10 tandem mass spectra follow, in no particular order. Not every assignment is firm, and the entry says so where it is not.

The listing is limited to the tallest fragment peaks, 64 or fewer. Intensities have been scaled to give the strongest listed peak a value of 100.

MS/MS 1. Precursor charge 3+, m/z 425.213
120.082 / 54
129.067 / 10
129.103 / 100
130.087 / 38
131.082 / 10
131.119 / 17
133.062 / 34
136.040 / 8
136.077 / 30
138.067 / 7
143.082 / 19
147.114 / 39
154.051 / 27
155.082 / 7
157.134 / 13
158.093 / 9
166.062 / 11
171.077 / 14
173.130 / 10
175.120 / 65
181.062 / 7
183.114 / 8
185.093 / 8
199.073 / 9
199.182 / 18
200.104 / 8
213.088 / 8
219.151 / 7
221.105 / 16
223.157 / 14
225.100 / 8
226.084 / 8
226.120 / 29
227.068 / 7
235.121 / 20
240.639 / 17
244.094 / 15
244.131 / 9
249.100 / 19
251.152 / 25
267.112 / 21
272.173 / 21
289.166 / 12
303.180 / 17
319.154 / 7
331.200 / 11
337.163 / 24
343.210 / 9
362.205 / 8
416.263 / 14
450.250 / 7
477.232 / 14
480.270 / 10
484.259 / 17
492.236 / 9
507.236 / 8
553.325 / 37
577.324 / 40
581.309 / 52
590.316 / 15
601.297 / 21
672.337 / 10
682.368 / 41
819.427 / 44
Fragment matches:
m/z 129.103: y1-H2O
m/z 147.114: y1
m/z 130.087: y1-NH3
m/z 590.316: y5
m/z 171.077: b2-CH4SO
m/z 477.232: y4
m/z 131.082: y2(2+)
m/z 244.131: y2-NH3
m/z 507.236: b9(2+)
m/z 362.205: y3
Ranking: {"SM(+15.99)AQHLIDTNK": "probable"}
Calculated monoisotopic mass: 1272.6132 Da
Matched intensity: 20%
Backbone bonds with an ion: 5 of 10
Observed mass: 1272.617 Da

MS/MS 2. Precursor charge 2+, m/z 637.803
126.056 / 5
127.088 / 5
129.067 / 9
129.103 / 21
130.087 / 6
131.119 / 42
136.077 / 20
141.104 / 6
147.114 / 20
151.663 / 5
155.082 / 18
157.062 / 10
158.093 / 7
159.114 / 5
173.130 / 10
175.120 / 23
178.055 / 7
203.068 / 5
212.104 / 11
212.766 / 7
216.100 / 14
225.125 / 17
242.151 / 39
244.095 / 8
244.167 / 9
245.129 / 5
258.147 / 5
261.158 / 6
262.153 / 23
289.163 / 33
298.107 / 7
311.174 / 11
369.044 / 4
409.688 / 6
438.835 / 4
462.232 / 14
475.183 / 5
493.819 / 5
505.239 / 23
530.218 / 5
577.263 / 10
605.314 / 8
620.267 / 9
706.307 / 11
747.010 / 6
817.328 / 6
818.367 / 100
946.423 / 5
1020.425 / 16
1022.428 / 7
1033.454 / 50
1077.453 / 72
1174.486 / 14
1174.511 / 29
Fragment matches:
m/z 818.367: y8
m/z 1033.454: y10
m/z 242.151: b2
m/z 289.163: y3
m/z 175.120: y1
m/z 505.239: y5
m/z 225.125: b2-NH3
m/z 311.174: b3-H2O
m/z 620.267: y6
m/z 158.093: y1-NH3
m/z 409.688: y8(2+)
m/z 946.423: y9
Ranking: {"LQSQPTDTDGGR": "confident"}
Calculated monoisotopic mass: 1273.5899 Da
Matched intensity: 39%
Backbone bonds with an ion: 7 of 11
Observed mass: 1273.591 Da

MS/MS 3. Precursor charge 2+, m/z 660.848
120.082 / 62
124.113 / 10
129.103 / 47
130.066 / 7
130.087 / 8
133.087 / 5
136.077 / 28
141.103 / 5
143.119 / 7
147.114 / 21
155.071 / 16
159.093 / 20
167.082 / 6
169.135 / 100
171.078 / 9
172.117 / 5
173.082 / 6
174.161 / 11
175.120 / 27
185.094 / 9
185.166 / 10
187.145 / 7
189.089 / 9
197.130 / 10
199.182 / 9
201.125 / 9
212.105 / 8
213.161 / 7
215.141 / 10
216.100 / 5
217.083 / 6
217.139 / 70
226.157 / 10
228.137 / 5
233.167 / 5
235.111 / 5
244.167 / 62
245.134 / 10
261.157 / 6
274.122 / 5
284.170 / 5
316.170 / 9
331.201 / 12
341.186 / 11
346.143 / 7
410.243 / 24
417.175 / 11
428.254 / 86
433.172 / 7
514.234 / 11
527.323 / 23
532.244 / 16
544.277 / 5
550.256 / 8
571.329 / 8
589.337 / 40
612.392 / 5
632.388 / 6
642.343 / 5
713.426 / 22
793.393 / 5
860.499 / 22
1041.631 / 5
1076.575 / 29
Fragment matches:
m/z 129.103: y1-H2O
m/z 860.499: y7
m/z 147.114: y1
m/z 215.141: a2
m/z 130.087: y1-NH3
m/z 261.157: y2
Ranking: {"LEAM(+15.99)TRLQTNK": "possible"}
Observed mass: 1319.681 Da

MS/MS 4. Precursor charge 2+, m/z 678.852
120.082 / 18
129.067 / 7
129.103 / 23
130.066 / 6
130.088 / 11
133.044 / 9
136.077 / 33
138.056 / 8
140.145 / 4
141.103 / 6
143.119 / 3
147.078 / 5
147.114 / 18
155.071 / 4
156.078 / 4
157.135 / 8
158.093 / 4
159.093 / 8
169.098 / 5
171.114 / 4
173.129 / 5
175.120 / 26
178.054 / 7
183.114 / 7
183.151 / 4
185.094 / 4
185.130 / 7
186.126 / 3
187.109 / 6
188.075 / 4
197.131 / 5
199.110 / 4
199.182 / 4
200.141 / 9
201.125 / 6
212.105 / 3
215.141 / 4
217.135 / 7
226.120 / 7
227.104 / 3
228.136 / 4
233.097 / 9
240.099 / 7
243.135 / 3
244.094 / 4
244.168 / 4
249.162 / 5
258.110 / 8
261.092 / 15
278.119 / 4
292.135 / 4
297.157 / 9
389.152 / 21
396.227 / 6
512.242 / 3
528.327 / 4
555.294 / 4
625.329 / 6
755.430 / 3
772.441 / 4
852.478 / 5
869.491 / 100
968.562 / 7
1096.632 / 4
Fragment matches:
m/z 869.491: y8
m/z 175.120: y1
m/z 389.152: b3
m/z 261.092: b2
m/z 297.157: int PAQ
m/z 233.097: a2
m/z 968.562: y9
m/z 396.227: int QVPA
m/z 772.441: y7
m/z 158.093: y1-NH3
Ranking: {"MEQVPAQVIGER": "probable"}
Calculated monoisotopic mass: 1355.6867 Da
Matched intensity: 36%
Backbone bonds with an ion: 5 of 11
Observed mass: 1355.689 Da

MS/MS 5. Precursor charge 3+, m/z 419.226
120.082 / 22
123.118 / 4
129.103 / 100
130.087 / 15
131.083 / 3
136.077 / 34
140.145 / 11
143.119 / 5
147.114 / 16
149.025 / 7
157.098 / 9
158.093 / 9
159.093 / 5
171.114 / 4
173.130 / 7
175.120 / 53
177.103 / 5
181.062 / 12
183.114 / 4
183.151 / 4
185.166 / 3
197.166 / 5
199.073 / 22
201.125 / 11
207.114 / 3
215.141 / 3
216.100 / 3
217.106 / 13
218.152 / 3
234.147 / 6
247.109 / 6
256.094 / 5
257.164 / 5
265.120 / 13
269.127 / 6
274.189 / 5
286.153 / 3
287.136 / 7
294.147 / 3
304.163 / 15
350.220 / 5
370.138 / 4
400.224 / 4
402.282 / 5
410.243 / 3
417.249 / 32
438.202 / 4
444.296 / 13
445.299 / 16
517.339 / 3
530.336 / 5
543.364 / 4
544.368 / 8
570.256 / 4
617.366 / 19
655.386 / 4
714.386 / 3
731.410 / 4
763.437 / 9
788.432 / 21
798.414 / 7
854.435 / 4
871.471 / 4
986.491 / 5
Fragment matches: none made
Ranking: unknown
Observed mass: 1254.656 Da

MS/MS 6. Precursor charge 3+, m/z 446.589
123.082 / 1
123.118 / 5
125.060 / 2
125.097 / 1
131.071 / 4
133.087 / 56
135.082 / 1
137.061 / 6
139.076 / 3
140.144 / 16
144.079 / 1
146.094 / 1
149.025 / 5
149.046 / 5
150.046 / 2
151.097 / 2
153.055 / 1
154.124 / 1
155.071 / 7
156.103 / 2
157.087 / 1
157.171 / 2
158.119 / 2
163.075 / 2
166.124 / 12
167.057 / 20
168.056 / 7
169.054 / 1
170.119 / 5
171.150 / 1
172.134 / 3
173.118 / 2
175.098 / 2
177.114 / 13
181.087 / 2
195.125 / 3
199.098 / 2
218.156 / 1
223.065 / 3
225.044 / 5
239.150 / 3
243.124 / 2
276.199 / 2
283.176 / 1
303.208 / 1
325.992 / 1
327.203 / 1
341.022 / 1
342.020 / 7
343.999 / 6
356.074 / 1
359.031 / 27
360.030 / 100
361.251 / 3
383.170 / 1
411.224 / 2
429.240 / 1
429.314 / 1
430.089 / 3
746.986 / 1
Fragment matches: none made
Ranking: unknown
Observed mass: 1336.745 Da

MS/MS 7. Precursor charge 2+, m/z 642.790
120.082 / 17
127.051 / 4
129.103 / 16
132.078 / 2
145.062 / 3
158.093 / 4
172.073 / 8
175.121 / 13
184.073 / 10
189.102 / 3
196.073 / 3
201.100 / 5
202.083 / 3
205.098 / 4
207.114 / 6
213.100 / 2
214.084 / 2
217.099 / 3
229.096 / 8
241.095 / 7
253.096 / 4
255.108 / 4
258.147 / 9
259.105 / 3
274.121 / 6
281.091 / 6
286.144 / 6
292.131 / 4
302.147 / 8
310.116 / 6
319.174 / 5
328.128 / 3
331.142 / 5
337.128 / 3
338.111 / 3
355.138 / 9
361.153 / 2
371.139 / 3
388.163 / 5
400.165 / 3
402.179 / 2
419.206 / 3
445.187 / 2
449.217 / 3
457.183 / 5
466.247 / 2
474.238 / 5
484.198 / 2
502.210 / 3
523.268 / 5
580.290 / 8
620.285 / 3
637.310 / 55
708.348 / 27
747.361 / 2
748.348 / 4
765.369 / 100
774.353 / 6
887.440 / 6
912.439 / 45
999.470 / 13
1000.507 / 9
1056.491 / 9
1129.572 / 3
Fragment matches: none made
Ranking: none found
Observed mass: 1283.565 Da

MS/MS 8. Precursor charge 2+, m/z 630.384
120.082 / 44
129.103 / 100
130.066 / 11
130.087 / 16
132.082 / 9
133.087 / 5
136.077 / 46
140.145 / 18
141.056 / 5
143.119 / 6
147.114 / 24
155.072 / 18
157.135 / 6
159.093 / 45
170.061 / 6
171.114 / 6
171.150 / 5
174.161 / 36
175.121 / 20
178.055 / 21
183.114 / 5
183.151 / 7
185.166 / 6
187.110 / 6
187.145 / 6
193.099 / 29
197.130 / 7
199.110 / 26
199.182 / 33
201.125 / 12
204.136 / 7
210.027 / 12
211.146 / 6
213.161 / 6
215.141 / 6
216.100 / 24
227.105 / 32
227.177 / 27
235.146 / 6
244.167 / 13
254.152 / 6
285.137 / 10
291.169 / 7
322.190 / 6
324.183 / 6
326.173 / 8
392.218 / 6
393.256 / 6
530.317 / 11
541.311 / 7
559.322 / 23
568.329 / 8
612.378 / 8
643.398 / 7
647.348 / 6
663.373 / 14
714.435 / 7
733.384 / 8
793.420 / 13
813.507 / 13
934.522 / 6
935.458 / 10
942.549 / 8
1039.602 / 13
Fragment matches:
m/z 129.103: y1-H2O
m/z 199.182: a2
m/z 227.177: b2
m/z 147.114: y1
m/z 130.087: y1-NH3
m/z 813.507: b7
m/z 291.169: y3
m/z 204.136: y2
m/z 187.110: y2-NH3
Ranking: {"ILLM(+15.99)GLRRSGK": "likely"}
Observed mass: 1258.753 Da

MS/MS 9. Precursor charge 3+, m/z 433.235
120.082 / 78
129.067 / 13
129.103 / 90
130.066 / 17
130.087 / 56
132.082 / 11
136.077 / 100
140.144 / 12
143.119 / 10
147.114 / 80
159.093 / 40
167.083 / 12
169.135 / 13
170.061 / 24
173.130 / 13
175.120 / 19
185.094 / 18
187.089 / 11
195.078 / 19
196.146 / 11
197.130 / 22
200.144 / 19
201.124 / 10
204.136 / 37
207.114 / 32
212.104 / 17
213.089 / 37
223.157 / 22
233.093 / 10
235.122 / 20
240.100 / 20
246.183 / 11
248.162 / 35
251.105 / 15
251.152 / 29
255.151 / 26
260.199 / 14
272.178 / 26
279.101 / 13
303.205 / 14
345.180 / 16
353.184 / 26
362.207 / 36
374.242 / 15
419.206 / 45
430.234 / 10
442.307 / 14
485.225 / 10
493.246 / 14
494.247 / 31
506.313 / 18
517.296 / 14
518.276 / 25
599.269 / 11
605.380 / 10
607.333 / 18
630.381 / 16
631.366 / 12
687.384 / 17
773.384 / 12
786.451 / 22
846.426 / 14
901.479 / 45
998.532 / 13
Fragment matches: none made
Ranking: unidentified
Observed mass: 1296.683 Da

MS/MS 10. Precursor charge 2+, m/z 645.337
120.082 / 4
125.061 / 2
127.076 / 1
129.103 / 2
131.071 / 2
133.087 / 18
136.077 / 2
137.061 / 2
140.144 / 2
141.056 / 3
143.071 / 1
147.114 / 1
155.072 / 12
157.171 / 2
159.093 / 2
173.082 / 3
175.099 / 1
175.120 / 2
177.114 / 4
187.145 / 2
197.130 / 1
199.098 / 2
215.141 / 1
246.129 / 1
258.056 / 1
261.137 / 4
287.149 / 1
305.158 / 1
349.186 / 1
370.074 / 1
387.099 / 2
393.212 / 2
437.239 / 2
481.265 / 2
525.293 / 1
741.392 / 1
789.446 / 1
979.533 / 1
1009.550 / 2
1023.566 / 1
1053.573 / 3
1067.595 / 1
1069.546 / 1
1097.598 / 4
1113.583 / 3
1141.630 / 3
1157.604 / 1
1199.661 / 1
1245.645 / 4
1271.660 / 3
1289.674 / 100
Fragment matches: none made
Ranking: unassigned
Observed mass: 1288.659 Da

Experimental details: The sample was taken from Homo sapiens. Proximity-labelling proteomics to find proteins interacting with the Kv1.3 potassium channel in Jurkat T cells. TurboID was fused to the N or C terminus of Kv1.3, or to a C-terminal fusion lacking the PDZ-binding motif, and stably expressed. Biotinylated proteins (streptavidin pull-down) and whole-cell proteomes were compared with untransduced control cells (n=3 per group). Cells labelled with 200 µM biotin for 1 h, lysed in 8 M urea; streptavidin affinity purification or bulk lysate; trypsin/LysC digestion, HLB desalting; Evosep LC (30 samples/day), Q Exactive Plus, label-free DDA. Protein digestion was performed with trypsin. The peak lists were processed by MaxQuant, which moves fragments of known charge to their 1+ m/z.